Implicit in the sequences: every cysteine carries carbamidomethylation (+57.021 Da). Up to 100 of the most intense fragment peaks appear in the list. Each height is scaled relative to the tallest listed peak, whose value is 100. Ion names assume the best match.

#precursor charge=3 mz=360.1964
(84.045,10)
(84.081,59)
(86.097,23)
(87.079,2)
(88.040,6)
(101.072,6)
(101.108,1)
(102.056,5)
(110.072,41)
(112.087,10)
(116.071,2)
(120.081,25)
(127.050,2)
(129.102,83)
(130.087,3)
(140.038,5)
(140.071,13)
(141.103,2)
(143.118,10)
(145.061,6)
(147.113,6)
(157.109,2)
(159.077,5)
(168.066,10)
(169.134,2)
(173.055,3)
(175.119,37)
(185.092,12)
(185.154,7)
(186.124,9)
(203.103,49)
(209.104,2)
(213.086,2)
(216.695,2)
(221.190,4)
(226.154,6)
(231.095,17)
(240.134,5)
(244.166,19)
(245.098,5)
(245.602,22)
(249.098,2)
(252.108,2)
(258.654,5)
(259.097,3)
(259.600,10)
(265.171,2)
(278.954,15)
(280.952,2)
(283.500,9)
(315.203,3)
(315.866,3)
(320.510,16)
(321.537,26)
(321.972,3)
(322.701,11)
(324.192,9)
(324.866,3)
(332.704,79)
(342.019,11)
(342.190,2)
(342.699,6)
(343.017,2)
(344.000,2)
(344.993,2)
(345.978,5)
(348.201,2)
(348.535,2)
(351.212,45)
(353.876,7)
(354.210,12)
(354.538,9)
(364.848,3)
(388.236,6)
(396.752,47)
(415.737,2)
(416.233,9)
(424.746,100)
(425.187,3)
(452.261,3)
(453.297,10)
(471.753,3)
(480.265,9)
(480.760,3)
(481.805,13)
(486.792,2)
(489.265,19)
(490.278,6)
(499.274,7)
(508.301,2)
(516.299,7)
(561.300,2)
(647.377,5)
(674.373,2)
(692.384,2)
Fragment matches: {"y1 +R": 175.119, "y5": 516.299, "y5(2+)": 258.654, "y6(2+) +K": 322.701, "y7(2+) +G": 351.212, "y8(2+) +F": 424.746, "y8(3+)": 283.500, "y9(2+) +E": 489.265, "b2 +TE": 231.095, "y1-H2O": 157.109, "y5-NH3": 499.274, "y7-NH3(2+)": 342.699, "y8-NH3(2+)": 416.233, "y9-H2O(2+)": 480.265, "b2-H2O": 213.086, "a2": 203.103, "internal GGAR": 342.190, "E-H2O immonium": 84.045, "K-NH3 immonium": 84.081, "K immonium": 101.108, "E immonium": 102.056, "R-NH3 immonium": 112.087, "F immonium": 120.081}
Assignment: TEFGKGGARR (99%)
Theoretical neutral mass: 1077.5679 Da | Explained intensity: 40% | Backbone bonds with an ion: 6 of 9

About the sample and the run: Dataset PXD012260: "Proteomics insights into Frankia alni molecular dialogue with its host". Source organism: Frankia alni ACN14a. Sample conditions: strain: ACN14a. The protease used was trypsin. The experiment used Q Exactive as its mass spectrometer.